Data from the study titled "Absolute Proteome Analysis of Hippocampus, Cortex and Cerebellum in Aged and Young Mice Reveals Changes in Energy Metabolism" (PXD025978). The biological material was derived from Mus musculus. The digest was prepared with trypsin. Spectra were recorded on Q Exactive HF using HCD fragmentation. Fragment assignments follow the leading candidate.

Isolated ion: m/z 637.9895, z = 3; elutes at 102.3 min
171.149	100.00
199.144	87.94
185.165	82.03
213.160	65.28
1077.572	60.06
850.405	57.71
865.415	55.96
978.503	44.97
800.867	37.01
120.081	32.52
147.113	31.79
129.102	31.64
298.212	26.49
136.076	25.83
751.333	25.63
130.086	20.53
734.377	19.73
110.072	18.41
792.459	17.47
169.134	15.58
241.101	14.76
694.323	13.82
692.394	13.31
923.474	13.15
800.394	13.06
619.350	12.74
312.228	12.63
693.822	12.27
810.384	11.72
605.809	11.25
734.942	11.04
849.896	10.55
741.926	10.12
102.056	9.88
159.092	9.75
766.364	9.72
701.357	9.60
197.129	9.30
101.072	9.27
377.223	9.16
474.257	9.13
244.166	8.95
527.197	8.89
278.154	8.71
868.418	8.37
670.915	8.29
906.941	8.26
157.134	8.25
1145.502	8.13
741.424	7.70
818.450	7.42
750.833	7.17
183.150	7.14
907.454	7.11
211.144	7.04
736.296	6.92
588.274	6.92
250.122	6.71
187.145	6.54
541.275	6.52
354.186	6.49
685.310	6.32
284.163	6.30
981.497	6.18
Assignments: immonium Q (101.072); y1-H2O (129.102); y1-NH3 (130.086); y1 (147.113); a2 (185.165); b2 (213.160); y2 (250.122); b3 (312.228); y5 (527.197); y12-NH3^2 (685.310); y12^2 (693.822); y12^2 M+1 (694.323); y13^2 (751.333); y14^2 (800.867); y15^2 (850.405); y16^2 (906.941); y10 (1145.502)
Putative peptide: VLVVDQLSMRMLSSCCK
Confidence: confident
PTMs: none
Elemental formula: C79H142N22O24S4
Error: +0.9 ppm
Intensity explained: 35%
Bond coverage: 9 of 16
Protein match: Syntaxin-binding protein 1 (Stxbp1, O08599)
Protein positions: 30-46
Order not shown by the fragments: Q6-L7, S8-L12, S13-C15
Likely interfering peptide: VVVLMDLEVMK/2 at m/z 638.36, with b2 (199.144); y2 (278.154); b3 (298.212); y3 (377.223); y5 (619.350); y6 (734.377); y7 (865.415); y8 (978.503); y9 (1077.572)